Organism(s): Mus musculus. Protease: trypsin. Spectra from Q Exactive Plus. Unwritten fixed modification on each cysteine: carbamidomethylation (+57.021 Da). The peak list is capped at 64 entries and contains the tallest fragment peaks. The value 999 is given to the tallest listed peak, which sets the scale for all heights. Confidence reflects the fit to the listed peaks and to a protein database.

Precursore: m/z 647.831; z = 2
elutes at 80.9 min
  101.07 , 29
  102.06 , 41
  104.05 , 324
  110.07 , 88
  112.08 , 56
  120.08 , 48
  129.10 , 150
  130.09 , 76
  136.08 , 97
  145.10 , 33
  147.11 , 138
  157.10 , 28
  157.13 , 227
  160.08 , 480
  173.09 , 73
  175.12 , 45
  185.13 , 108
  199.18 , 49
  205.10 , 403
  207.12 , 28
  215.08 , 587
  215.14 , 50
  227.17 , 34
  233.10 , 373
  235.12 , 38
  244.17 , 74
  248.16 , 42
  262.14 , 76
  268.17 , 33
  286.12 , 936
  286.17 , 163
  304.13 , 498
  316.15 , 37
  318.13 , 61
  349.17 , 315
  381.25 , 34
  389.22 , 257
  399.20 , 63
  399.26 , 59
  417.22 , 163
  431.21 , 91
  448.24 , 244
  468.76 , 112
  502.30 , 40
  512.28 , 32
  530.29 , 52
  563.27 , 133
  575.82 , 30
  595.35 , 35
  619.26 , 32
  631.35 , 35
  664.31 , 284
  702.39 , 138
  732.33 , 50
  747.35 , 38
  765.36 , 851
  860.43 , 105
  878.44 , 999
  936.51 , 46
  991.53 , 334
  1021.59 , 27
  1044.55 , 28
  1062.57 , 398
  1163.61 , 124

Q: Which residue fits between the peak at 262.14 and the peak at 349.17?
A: Difference 87.03, in line with serine (S) (residue mass 87.03).

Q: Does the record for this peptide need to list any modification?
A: No reportable modification.

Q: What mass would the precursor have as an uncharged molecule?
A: 1293.647 Da, calculated as (m/z − 1.00728) × 2.

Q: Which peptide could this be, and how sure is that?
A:
1. MTAILTTDVSDK | 0.99

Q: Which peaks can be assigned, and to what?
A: M immonium = 104.05, y1-H2O+ = 129.10, y1-NH3+ = 130.09, internal TA-CO = 145.10, y1+ = 147.11, internal AI-CO = 157.13, internal TA = 173.09, internal AI = 185.13, internal IL-CO = 199.18, a2+ = 205.10, b2-H2O+ = 215.08, internal LT = 215.14, internal IL = 227.17, b2+ = 233.10, y2+ = 262.14, b3-H2O+ = 286.12, b3+ = 304.13, internal TDV = 316.15, internal TTD = 318.13, y3+ = 349.17, a4+ = 389.22, b4-H2O+ = 399.20, internal TAIL = 399.26, b4+ = 417.22, y4-NH3+ = 431.21, y4+ = 448.24, y5+ = 563.27, b6+ = 631.35, y6+ = 664.31, y7-H2O+ = 747.35, y7+ = 765.36, y8-H2O+ = 860.43, y8+ = 878.44, y9+ = 991.53, y10-H2O+ = 1044.55, y10+ = 1062.57, y11+ = 1163.61

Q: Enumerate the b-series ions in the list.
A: b2, b3, b4 and b6.

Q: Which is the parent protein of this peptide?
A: Ankyrin-2 (Ank2, Q8C8R3), residues 1484 to 1495.

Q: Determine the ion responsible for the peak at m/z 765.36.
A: That peak, m/z 765.36, is y7+: the last 7 residues (TTDVSDK), charge 1+.